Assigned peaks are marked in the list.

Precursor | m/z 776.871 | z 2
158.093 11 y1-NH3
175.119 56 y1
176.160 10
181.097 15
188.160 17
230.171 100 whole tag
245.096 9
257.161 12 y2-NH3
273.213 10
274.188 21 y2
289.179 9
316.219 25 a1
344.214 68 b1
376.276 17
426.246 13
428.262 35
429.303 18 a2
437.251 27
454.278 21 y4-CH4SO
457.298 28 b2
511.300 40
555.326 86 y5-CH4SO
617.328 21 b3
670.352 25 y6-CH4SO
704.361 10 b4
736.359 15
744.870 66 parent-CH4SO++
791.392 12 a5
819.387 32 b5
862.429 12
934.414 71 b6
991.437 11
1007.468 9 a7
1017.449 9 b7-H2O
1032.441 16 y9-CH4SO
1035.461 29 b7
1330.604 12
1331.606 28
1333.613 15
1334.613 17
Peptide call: (+229.16)-NLC(+57.02)SDDTPM(+15.99)VR - 99%
Molecular formula: C59[13C]4H106N17[15N]O23S2; Theoretical neutral mass: 1551.7224 Da; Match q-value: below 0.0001; Protein match: Serine/threonine-protein phosphatase 2A 65 kDa regulatory subunit A alpha isoform (Ppp2r1a, Q76MZ3); Position in protein: 172-182; Measured neutral mass: 1551.727 Da

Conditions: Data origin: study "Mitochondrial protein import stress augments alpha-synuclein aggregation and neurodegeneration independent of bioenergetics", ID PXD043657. The sample was obtained from Mus musculus. Recorded for this sample: material: spinal cord, Triton X-100 insoluble fraction; extract: 0.5% Triton X-100 insoluble fraction. The peptides result from digestion with trypsin. Data were collected on Orbitrap Fusion Lumos.